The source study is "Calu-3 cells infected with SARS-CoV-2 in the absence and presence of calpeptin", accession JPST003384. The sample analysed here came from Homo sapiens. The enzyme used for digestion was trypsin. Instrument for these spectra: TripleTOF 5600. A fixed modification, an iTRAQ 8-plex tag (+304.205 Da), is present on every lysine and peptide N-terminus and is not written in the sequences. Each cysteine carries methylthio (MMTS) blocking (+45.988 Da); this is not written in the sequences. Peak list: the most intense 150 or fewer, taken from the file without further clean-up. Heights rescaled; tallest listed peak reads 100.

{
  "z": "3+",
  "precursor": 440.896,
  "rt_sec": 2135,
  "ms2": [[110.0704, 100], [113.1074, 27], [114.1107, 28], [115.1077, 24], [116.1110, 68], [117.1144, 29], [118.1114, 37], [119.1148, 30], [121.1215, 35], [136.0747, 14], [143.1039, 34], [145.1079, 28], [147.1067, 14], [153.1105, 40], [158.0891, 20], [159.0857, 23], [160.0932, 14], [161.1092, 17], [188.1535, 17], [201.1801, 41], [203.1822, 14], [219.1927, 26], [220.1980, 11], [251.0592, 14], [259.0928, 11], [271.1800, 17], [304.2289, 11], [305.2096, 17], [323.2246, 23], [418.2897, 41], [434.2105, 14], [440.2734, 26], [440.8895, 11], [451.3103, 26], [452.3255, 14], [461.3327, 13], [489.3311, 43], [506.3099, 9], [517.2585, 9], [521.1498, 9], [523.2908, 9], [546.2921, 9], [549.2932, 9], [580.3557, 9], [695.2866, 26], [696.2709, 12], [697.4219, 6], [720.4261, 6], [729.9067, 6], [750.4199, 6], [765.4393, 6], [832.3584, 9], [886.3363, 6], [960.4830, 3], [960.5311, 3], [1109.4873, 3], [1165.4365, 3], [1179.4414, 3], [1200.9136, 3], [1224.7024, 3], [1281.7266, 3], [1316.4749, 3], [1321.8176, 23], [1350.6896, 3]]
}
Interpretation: LAHCEELR
Probability correct: 0.95
Theoretical neutral mass: 1319.6633 Da
Explained intensity: 46%
Neutral mass: 1319.666 Da
Stretches of unproven order: E5-R8
Ion assignments: 110.07 is Imm-H, 113.11 is reporter, 114.11 is reporter, 115.11 is reporter, 116.11 is reporter, 117.11 is reporter, 118.11 is reporter, 119.11 is reporter, 121.12 is reporter, 271.18 is y2-NH3, 418.29 is b1, 461.33 is a2, 489.33 is b2, 546.29 is y4, 695.29 is y5, 832.36 is y6